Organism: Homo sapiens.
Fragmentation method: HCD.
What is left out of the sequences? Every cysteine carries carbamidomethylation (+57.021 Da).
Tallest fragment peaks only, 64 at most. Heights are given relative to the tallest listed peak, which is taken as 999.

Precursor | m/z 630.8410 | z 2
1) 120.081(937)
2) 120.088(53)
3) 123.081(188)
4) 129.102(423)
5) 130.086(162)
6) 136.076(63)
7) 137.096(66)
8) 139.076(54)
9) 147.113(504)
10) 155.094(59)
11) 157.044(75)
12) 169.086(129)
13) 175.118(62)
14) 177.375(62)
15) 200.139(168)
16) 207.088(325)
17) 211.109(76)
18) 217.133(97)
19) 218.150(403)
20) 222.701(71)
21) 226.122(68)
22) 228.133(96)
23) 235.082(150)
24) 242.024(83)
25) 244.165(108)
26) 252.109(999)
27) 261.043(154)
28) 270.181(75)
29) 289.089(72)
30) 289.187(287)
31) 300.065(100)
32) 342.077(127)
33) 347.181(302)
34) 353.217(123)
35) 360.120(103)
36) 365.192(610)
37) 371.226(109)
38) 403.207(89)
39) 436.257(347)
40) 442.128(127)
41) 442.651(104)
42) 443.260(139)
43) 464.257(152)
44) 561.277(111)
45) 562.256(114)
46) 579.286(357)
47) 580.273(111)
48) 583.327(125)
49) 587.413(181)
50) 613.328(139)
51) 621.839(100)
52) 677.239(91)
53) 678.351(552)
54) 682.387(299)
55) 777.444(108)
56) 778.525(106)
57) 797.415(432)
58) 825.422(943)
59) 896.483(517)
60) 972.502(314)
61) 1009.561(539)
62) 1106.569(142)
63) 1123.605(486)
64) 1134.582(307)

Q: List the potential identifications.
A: HNLVDVFFAAK (confidence 99%)

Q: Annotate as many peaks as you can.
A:
* 147.11 = y1 +K
* 218.15 = y2 +A
* 289.19 = y3 +A
* 436.26 = y4 +F
* 583.33 = y5 +F
* 682.39 = y6 +V
* 797.42 = y7 +D
* 896.48 = y8 +V
* 1009.56 = y9 +L
* 1123.61 = y10 +N
* 252.11 = b2 +HN
* 365.19 = b3 +L
* 464.26 = b4 +V
* 579.29 = b5 +D
* 678.35 = b6 +V
* 825.42 = b7 +F
* 972.50 = b8 +F
* 129.10 = y1-H2O
* 130.09 = y1-NH3
* 200.14 = y2-H2O
* 1106.57 = y10-NH3
* 235.08 = b2-NH3
* 347.18 = b3-H2O
* 561.28 = b5-H2O
* 562.26 = b5-NH3
* 621.84 = p-H2O^2
* 228.13 = NL internal
* 120.08 = imm(F)